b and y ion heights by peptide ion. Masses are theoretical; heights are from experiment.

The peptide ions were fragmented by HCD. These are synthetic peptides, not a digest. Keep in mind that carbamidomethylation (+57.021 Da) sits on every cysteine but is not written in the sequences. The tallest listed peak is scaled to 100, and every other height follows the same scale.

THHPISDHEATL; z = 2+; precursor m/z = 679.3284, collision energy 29
233.1496 12 y2
239.1139 100 b2
376.1728 87 b3
527.7387 40 b9^2+
560.2751 40 y10^2+
563.2573 46 b10^2+
613.7811 15 b11^2+
982.4840 83 y9
1119.5430 31 y10

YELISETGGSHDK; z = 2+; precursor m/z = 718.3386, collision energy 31
147.1128 1 y1
262.1397 4 y2
293.1132 100 b2
351.1643 1 y7^2+
399.1987 8 y3
406.1973 42 b3
459.2016 3 y9^2+
486.2307 3 y4
515.7437 2 y10^2+
519.2813 2 b4
543.2521 4 y5
572.2856 5 y11^2+
600.2736 15 y6
606.3134 1 b5
636.8069 1 y12^2+
701.3213 21 y7
830.3639 14 y8
836.4036 1 b7
917.3959 94 y9
1030.4800 39 y10
1143.5641 28 y11
1272.6067 2 y12
1289.5645 1 b12

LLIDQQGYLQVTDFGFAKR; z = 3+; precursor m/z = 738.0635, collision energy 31
175.1190 21 y1
227.1754 100 b2
340.2595 5 b3
363.2083 11 y6^2+
374.2510 5 y3
471.2456 8 y8^2+
578.3409 17 y5
584.8091 5 y10^2+
641.3511 9 y11^2+
725.4093 34 y6
751.3936 33 y13^2+
768.4250 7 b7
815.4229 23 y14^2+
840.4363 25 y7
879.4521 18 y15^2+
931.4883 15 b8
936.9656 67 y16^2+
941.4839 45 y8
993.5076 67 y17^2+
1040.5524 33 y9
1168.6110 21 y10
1281.6949 19 y11
1501.7798 11 y13

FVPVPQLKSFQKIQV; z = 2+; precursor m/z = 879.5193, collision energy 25
246.1448 6 y2
247.1441 10 b2
344.1969 9 b3
359.2289 4 y3
443.2653 8 b4
487.3239 2 y4
615.3824 2 y5
658.3903 44 y11^2+
700.4084 2 b12^2+
756.4509 100 y13^2+
756.9505 68 b13^2+
762.4509 1 y6
805.9850 2 y14^2+
820.9798 12 b14^2+
849.4828 3 y7
977.5778 3 y8
1271.7147 2 b11
1315.7732 21 y11
1399.8097 2 b12
1511.8944 5 y13
1512.8937 4 b13

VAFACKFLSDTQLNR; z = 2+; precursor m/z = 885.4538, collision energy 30
171.1128 10 b2
175.1190 12 y1
289.1619 5 y2
318.1812 30 b3
389.2183 16 b4
402.2459 6 y3
530.3045 5 y4
549.2490 7 b5
611.3329 10 y10^2+
631.3522 40 y5
677.3439 10 b6
691.3483 25 y11^2+
726.8668 19 y12^2+
746.3792 15 y6
800.4011 45 y13^2+
824.4124 21 b7
833.4112 61 y7
835.9196 20 y14^2+
937.4964 15 b8
946.4952 61 y8
1093.5636 100 y9
1139.5554 8 b10
1221.6586 38 y10
1381.6892 27 y11
1452.7263 14 y12
1595.7887 2 b14
1599.7948 2 y13

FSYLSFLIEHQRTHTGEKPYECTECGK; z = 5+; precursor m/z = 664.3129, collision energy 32
147.1128 26 y1
204.1343 21 y2
235.1077 100 b2
364.1649 37 y3
398.1711 12 b3
493.2075 8 y4
511.2551 5 b4
572.2259 33 y9^2+
587.3020 4 b14^3+
594.2552 10 y5
598.2871 6 b5
636.2734 7 y10^2+
694.3107 14 y17^3+
739.9970 28 y18^3+
754.2858 22 y6
779.8292 6 y13^2+
783.0112 31 y19^3+
820.7059 44 y20^3+
855.4238 8 b21^3+
858.4006 41 y21^3+
883.3284 21 y7
907.4233 21 y22^3+
908.7673 8 b22^3+
936.4340 63 y23^3+
974.1287 10 y24^3+
1046.3917 9 y8
1109.4918 8 y18^2+
1143.4446 45 y9
1174.0132 8 y19^2+
1230.5552 12 y20^2+

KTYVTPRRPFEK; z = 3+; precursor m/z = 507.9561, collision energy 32
147.1128 2 y1
230.1499 1 b2
276.1554 1 y2
465.2694 4 y7^2+
492.2816 1 b4
515.7933 2 y8^2+
520.2766 2 y4
565.3275 6 y9^2+
646.8591 38 y10^2+
676.3777 3 y5
688.3777 10 b11^2+
697.3830 100 y11^2+
832.4788 1 y6
929.5316 1 y7
1129.6477 1 y9

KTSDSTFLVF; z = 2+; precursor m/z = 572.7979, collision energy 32
166.0863 71 y1
265.1547 26 y2
432.2089 6 b4
519.2409 2 b5
620.2886 18 b6
767.3570 88 b7
880.4411 100 b8
979.5095 20 b9

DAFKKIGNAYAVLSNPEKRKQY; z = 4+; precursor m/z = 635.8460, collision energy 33
182.0812 17 y1
187.0713 54 b2
292.1642 1 b8^3+
310.1397 6 y2
334.1397 10 b3
352.2105 1 b6^2+
361.7190 11 y5^2+
380.7213 7 b7^2+
421.5666 1 y10^3+
426.2403 2 y6^2+
437.7427 5 b8^2+
438.2347 17 y3
454.5894 2 y11^3+
473.2613 11 b9^2+
474.7667 75 y7^2+
478.2684 1 y12^3+
531.7881 23 y8^2+
554.7929 7 b10^2+
575.3042 41 y9^2+
590.3115 17 b11^2+
590.3297 17 b5
594.3358 11 y4
631.8462 100 y10^2+
639.8457 11 b12^2+
681.3804 62 y11^2+
693.7164 8 y18^3+
696.3877 3 b13^2+
703.4138 5 b6
716.8990 99 y12^2+
722.4308 17 y5
736.4147 10 y19^3+
739.9037 2 b14^2+
744.4147 2 b20^3+
760.4352 8 b7
785.4375 9 y20^3+
796.9252 2 b15^2+
798.4307 33 y13^2+
833.9492 13 y14^2+
851.4734 6 y6
874.4781 3 b8
890.9706 2 y15^2+
919.4814 7 y16^2+
945.5153 6 b9
948.5261 33 y7
976.0234 6 y17^2+
1040.0709 4 y18^2+
1062.5691 6 y8
1108.5786 1 b10
1149.6011 7 y9

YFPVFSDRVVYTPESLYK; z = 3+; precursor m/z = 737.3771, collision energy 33
147.1128 23 y1
310.1761 39 y2
311.1390 17 b2
368.6974 4 y6^2+
408.1918 1 b3
419.2213 1 y7^2+
423.2602 6 y3
507.2602 1 b4
510.2922 15 y4
639.3348 1 y5
677.8719 8 y11^2+
687.3481 1 b11^2+
735.3854 2 y12^2+
736.3876 36 y6
778.9014 17 y13^2+
837.4352 12 y7
852.4356 100 y14^2+
901.9698 35 y15^2+
950.4962 90 y16^2+
950.9776 98 b16^2+
1000.4986 13 y8
1012.4887 3 b8
1099.5670 4 y9

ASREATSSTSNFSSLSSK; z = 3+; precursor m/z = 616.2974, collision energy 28
147.1128 13 y1
159.0764 2 b2
161.0921 3 y3^2+
234.1448 11 y2
308.6561 3 b6^2+
315.1775 3 b3
321.1768 26 y3
434.2609 7 y4
444.2201 2 b4
478.7378 2 y9^2+
515.2573 11 b5
521.2930 27 y5
546.7495 3 b11^2+
608.3250 100 y6
620.2836 17 b12^2+
703.3369 38 b7
755.3934 60 y7
790.3690 29 b8
807.3737 30 b16^2+
869.4363 47 y8
891.4166 20 b9
956.4683 43 y9
978.4487 16 b10
1057.5160 14 y10
1092.4916 12 b11
1144.5481 3 y11

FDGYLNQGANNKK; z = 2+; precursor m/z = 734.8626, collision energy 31
147.1128 12 y1
263.1026 31 b2
275.2078 9 y2
320.1241 63 b3
389.2507 9 y3
437.2305 3 y8^2+
483.1874 18 b4
493.7725 15 y9^2+
503.2936 15 y4
574.3307 10 y5
575.3042 8 y10^2+
596.2715 7 b5
603.8149 52 y11^2+
631.3522 61 y6
661.3284 20 y12^2+
710.3144 6 b6
759.4108 23 y7
873.4537 100 y8
986.5378 72 y9
1149.6011 7 y10
1206.6226 18 y11
1321.6495 5 y12
1322.6124 2 b12